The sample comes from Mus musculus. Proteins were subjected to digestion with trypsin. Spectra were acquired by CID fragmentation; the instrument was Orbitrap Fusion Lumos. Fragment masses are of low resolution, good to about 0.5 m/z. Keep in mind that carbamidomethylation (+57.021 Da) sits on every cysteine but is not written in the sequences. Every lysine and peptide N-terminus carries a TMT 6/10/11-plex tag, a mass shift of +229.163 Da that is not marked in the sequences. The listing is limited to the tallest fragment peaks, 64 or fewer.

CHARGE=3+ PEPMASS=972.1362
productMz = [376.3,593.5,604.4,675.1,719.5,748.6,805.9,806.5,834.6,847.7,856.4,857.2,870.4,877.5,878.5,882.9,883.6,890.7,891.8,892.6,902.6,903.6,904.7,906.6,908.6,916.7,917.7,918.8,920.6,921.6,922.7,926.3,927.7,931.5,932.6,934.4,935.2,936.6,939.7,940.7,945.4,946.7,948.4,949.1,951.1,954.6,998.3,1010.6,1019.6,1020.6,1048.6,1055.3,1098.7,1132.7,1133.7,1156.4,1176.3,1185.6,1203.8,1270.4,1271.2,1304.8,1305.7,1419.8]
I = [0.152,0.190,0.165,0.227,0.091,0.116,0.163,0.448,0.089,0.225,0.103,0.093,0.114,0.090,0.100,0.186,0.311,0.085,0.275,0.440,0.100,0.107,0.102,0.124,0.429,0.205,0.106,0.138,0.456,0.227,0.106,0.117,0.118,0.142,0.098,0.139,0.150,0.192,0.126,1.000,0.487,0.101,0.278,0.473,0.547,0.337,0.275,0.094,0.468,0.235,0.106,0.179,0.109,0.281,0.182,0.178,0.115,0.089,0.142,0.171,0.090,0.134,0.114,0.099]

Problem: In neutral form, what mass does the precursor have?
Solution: By the relation M = (m/z − 1.00728) × 3, M is 2913.387 Da.

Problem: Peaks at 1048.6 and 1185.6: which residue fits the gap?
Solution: The residue mass of histidine (H) is 137.1, which matches the gap of 137.0.

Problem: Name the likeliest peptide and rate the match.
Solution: EM[Oxidation]EQNNGHYFDTAIVNSDLDK
ID confidence: secure, 99%
Other contenders: none in contention

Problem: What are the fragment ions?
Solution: y7 (1019.6); y6 (920.6); y5 (806.5); y8 (1132.7); b14^2+ (948.4); b13^2+ (891.8); b15^2+ (998.3); y7 M+1 (1020.6); y6 M+1 (921.6); b9^2+ (675.1); b8^2+ (593.5); y8 M+1 (1133.7); b16^2+ (1055.3); b18^2+ (1156.4); y3 (604.4); b11^2+ (805.9); y1 (376.3); y9 (1203.8); y14^2+ (934.4); y10 (1304.8); b14-18^2+ (939.7); b10^2+ (748.6); y10 M+1 (1305.7); b17^2+ (1098.7); y6-17 (903.6); b7 (1048.6); y6-18 (902.6); y11 (1419.8); y4 (719.5); b5 (877.5); b8 (1185.6)

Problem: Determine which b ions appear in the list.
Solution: b5, b7, b8, b9, b10, b11, b13, b14, b15, b16, b17 and b18.